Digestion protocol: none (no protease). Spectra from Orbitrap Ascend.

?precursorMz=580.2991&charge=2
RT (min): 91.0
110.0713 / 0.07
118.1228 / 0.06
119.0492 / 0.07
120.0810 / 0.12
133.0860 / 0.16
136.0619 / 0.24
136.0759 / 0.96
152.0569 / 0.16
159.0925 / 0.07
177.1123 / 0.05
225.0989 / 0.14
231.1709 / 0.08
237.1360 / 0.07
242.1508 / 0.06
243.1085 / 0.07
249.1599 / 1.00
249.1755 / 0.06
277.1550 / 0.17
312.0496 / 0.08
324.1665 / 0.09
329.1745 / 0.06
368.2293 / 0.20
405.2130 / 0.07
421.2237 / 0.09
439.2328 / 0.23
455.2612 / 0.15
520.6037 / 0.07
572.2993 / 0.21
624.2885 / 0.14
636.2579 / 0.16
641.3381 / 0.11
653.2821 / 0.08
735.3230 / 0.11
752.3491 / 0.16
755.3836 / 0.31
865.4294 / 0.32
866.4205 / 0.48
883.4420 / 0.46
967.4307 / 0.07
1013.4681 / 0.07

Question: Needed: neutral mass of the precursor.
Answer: Applying (m/z − 1.00728) × 2 yields 1158.584 Da.

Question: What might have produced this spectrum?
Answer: YLQNWSHVL (secure, 99%)

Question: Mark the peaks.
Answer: {"y2": 231.17, "y3": 368.23, "y4": 455.26, "y5": 641.34, "y6": 755.38, "y7": 883.44, "b2": 277.16, "b3": 405.21, "y7-H2O": 865.43, "y7-NH3": 866.42, "a2": 249.16, "int. SH": 225.10, "int. HV": 237.14, "int. LQ": 242.15, "int. QN": 243.11, "int. SHV": 324.17, "Imm-H": 110.07, "Imm-Y": 136.08, "Imm-W": 159.09}

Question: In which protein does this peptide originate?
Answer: COP9 signalosome complex subunit 1 (GPS1, Q13098), residues 211 to 219.